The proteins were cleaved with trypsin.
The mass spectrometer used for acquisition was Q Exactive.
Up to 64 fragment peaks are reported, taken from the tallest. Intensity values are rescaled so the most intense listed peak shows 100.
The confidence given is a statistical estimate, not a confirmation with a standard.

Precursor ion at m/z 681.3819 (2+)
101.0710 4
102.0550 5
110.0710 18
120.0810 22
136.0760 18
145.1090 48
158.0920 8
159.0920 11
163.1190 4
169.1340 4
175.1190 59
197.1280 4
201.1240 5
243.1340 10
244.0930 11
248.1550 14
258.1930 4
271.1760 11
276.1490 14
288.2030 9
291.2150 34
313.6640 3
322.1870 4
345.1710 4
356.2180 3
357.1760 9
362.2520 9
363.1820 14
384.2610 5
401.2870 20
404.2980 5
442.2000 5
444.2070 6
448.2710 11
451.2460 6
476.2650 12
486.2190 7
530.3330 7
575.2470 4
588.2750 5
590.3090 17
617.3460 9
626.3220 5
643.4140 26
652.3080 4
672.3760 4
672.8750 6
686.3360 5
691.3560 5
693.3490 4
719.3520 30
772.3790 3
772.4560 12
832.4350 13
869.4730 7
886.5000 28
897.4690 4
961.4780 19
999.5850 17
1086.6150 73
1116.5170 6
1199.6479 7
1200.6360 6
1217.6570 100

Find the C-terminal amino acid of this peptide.
Arginine, R.

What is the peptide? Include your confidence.
[iTRAQ4plex]-MSLNELEILR (secure)

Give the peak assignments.
y1 = 175.12, y2 = 288.20, y3 = 401.29, y4 = 530.33, y5 = 643.41, y6 = 772.46, y7 = 886.50, y8 = 999.59, y9 = 1086.62, b1 = 276.15, b2 = 363.18, b3 = 476.27, b4 = 590.31, b5 = 719.35, b6 = 832.44, b7 = 961.48, y1-17 = 158.09, y2-17 = 271.18, y3-17 = 384.26, y7-17 = 869.47, b2-18 = 345.17, a1 = 248.16, a3 = 448.27, a5 = 691.36, parent-18^2 = 672.38, parent-17^2 = 672.88, SL internal = 201.12, EL internal = 243.13, NE internal = 244.09, LEI internal = 356.22, LNE internal = 357.18, SLNE internal = 444.21, NELE internal = 486.22, immonium E = 102.06, intact tag = 145.11

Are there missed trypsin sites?
No site was missed.

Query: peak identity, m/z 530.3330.
The ion y4 accounts for m/z 530.3330: the last 4 residues (EILR), charge 1+.

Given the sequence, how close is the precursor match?
The error is -1.0 ppm, given a calculated m/z of 681.3826.

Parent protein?
Coiled-coil domain-containing protein 146 (Ccdc146, E9Q9F7), residues 570 to 579.